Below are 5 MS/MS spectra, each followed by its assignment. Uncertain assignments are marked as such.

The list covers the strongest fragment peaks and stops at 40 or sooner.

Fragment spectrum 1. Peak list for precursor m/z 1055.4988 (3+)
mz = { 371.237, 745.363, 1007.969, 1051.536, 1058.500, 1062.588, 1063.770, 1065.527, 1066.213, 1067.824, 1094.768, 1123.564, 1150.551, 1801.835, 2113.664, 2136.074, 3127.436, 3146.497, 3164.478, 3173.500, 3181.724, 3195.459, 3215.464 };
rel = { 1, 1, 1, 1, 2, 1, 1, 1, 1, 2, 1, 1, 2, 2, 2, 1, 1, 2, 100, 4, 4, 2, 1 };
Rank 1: ETTGTGPNVYHENDTIAK(hib)YEIMDGAPVR, very weak, 30%
Annotation:
y3 371.237
y7 745.363
b18 2+ 1007.969
y10 1150.551
precursor 3164.478

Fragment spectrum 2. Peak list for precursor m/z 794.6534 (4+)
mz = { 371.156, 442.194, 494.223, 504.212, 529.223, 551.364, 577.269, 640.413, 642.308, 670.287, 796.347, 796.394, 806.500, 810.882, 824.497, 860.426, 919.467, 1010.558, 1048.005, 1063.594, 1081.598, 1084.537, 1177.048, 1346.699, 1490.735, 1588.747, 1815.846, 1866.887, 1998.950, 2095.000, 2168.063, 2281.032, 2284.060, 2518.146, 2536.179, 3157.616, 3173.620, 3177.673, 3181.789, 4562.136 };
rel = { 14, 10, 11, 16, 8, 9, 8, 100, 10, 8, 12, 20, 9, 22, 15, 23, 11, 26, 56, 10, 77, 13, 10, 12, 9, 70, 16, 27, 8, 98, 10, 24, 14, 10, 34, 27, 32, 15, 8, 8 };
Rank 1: RVIISAPSADAPMFVM(ox)GVNHEK(but)YDNSLK, very weak, 25% / RVIISAPSADAPMFVM(ox)GVNHEKYDNSLK(but), very weak, 5%
Annotation, assuming the first:
internal-PSAD 371.156
internal-PSADA 442.194
b5-H2O 551.364
b6 640.413
b8-H2O 806.500
y13 2+ 810.882
b8 824.497
y14 2+ 860.426
b10 1010.558
y17 2+ 1048.005
b11-H2O 1063.594
b11 1081.598
y15 1866.887
y17 2095.000
y19 2281.032
y22-H2O 2518.146
y22 2536.179

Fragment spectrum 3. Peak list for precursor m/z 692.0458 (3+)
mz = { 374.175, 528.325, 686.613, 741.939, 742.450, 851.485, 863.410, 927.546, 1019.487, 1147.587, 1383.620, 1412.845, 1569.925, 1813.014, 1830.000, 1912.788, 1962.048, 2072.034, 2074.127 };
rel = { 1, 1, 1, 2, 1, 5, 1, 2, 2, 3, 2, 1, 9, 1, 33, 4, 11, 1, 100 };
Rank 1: IMEMSAK(lac)GVKPITLELGGK, weak, 40%
Annotation:
b3 374.175
y10 2+ 528.325
y14 2+ 741.939
b7 863.410
y9 927.546
b9 1019.487
b10 1147.587
y15 1569.925
y17 1830.000
precursor 2074.127

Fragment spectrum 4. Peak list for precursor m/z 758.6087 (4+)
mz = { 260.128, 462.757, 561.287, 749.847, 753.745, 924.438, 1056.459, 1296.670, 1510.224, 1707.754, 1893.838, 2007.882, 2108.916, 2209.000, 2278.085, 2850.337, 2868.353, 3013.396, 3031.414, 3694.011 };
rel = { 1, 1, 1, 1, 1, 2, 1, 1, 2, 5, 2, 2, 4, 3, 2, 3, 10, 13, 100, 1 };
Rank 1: YPIEHGIITNWDDMEK(hib)IWHHTFY, weak, 40%
Annotation:
b10-NH3 2+ 561.287
y21 3+ 924.438
y12 1707.754
y13 1893.838
y14 2007.882
y15 2108.916
b22 2850.337
y22 2868.353
precursor 3031.414

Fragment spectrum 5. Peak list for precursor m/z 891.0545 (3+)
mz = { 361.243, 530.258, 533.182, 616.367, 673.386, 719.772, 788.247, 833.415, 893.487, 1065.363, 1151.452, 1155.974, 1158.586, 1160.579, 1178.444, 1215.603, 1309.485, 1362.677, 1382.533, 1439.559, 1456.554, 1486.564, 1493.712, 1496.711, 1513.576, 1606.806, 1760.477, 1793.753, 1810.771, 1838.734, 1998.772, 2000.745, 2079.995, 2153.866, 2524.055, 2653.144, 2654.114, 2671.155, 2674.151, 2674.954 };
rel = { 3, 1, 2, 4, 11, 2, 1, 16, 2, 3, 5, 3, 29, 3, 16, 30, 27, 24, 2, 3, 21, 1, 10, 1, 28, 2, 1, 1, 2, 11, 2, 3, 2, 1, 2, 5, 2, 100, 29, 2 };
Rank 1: DM(ox)HGDSEYNIMFGPDIC(cam)GPGTK(hib)K, weak, 40%
Annotation:
y2 361.243
b9 2+ 533.182
y5 616.367
y6 673.386
b12-H2O 2+ 719.772
b7 788.247
y7 833.415
b9 1065.363
b21 2+ 1155.974
y10 1158.586
b10 1178.444
y11 1215.603
b11 1309.485
y12 1362.677
b12 1456.554
y13 1493.712
b13 1513.576
y14 1606.806
b16 1838.734
b17 1998.772
precursor 2671.155

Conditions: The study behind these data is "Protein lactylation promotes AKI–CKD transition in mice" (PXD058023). Taxonomy: Mus musculus. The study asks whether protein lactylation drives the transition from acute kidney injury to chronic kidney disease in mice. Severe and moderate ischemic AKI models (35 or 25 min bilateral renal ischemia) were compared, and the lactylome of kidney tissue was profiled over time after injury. Kidney tissue ground in liquid nitrogen and lysed in 8 M urea with deacetylase inhibitors (NAM, TSA). Proteins reduced with DTT, alkylated with iodoacetamide and digested with trypsin. Lactyl-lysine peptides enriched, analysed by LC-MS/MS on a timsTOF Pro. Proteins were digested with trypsin. The mass spectrometer used for acquisition was timsTOF Pro. Where isotope peaks gave a fragment's charge, it was converted to its singly charged m/z.